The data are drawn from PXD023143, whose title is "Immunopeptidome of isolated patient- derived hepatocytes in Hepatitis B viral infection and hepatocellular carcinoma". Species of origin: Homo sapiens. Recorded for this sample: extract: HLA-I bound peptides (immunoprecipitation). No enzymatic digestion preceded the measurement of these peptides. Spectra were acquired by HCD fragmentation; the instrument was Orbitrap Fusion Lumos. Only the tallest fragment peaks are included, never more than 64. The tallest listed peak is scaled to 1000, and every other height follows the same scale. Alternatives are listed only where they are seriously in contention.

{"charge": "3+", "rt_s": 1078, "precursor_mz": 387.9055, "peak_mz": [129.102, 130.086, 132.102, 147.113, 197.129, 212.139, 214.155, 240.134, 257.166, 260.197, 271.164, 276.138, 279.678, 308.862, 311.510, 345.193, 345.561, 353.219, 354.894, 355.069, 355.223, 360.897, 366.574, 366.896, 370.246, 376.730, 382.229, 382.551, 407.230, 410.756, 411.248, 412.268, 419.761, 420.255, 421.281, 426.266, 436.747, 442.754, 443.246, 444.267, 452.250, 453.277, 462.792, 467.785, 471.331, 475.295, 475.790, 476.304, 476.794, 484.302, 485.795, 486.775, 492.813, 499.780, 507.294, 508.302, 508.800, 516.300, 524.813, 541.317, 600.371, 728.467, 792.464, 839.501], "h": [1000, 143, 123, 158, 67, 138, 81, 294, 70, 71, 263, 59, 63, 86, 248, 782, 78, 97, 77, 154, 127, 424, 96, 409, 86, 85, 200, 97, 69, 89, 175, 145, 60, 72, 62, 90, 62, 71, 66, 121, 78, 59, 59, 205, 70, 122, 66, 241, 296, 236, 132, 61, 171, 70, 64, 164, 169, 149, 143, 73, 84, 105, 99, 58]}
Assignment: KQLKEKM[+15.9949]KI
Chance of being right: 99%
PTMs: oxidation on M7; Chemical formula: C51H96N14O14S; Calculated monoisotopic mass: 1160.6951 Da; Mass error: -0.4 ppm; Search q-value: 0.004; Taxon: Homo sapiens; Observed mass: 1160.695 Da; Stretches of unproven order: K1-Q2, K4-K6
Peak identities: y1 132.10; y2 260.20; y3 407.23; y6 792.46; y7 2+ 453.28; b3 370.25; y4-CH4SO 471.33; y5-CH4SO 600.37; y6-CH4SO 728.47; y7-CH4SO 2+ 421.28; y8-H2O 2+ 508.30; b2-NH3 240.13; b3-NH3 353.22; b7-H2O 2+ 442.75; b7-NH3 2+ 443.25; b8-NH3 2+ 507.29; prec-CH4SO 3+ 366.57; prec-NH3 3+ 382.23; y8-H2O 2+ isotope 508.80